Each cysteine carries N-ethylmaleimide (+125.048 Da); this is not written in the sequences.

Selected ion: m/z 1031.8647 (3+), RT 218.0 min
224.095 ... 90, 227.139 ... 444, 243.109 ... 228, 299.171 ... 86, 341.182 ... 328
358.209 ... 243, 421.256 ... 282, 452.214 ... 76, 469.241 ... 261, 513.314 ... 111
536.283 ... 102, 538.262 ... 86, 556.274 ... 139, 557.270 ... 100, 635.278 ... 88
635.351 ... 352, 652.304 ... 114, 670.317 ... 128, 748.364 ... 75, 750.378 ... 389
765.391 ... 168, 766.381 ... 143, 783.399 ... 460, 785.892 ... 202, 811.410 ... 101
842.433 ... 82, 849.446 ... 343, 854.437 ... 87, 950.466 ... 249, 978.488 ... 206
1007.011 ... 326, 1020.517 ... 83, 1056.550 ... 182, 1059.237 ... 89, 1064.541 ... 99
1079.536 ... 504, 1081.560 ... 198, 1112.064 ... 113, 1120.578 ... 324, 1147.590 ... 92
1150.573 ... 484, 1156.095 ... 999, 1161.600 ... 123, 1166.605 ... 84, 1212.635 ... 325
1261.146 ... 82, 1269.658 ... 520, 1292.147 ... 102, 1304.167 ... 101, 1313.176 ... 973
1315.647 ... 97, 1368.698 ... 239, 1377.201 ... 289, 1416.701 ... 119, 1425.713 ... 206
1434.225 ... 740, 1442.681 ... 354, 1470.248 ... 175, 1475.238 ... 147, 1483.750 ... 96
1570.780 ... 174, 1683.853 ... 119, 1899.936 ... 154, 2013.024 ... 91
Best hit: [Acetyl]-LANQSNIAQVLSELKEYATEVDVDFVR
Probability correct: 0.35
What each peak is:
224.095 ... 90 = none, 227.139 ... 444 = b2, 243.109 ... 228 = internal NQ, 299.171 ... 86 = internal NIA, 341.182 ... 328 = b3
358.209 ... 243 = none, 421.256 ... 282 = y3, 452.214 ... 76 = b4-NH3, 469.241 ... 261 = b4, 513.314 ... 111 = none
536.283 ... 102 = y4, 538.262 ... 86 = b5-H2O, 556.274 ... 139 = b5, 557.270 ... 100 = none, 635.278 ... 88 = none
635.351 ... 352 = y5, 652.304 ... 114 = b6-H2O, 670.317 ... 128 = b6, 748.364 ... 75 = none, 750.378 ... 389 = y6
765.391 ... 168 = b7-H2O, 766.381 ... 143 = none, 783.399 ... 460 = b7, 785.892 ... 202 = y13++, 811.410 ... 101 = none
842.433 ... 82 = y14++, 849.446 ... 343 = y7, 854.437 ... 87 = b8, 950.466 ... 249 = y16++, 978.488 ... 206 = y8
1007.011 ... 326 = y17++, 1020.517 ... 83 = none, 1056.550 ... 182 = y18++, 1059.237 ... 89 = none, 1064.541 ... 99 = b10-NH3
1079.536 ... 504 = y9, 1081.560 ... 198 = b10, 1112.064 ... 113 = y19-NH3++, 1120.578 ... 324 = y19++, 1147.590 ... 92 = y20-NH3++
1150.573 ... 484 = y10, 1156.095 ... 999 = y20++, 1161.600 ... 123 = none, 1166.605 ... 84 = none, 1212.635 ... 325 = y21++
1261.146 ... 82 = y22-NH3++, 1269.658 ... 520 = y22++, 1292.147 ... 102 = none, 1304.167 ... 101 = y23-H2O++, 1313.176 ... 973 = y23++
1315.647 ... 97 = none, 1368.698 ... 239 = y24-NH3++, 1377.201 ... 289 = y24++, 1416.701 ... 119 = none, 1425.713 ... 206 = y25-NH3++
1434.225 ... 740 = y25++, 1442.681 ... 354 = y12, 1470.248 ... 175 = none, 1475.238 ... 147 = none, 1483.750 ... 96 = none
1570.780 ... 174 = y13, 1683.853 ... 119 = y14, 1899.936 ... 154 = y16, 2013.024 ... 91 = y17

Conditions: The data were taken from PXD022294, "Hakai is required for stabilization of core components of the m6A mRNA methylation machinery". The sample comes from Drosophila melanogaster. The digesting enzyme was trypsin. The mass spectrometer used was Q Exactive Plus, with HCD as the fragmentation method.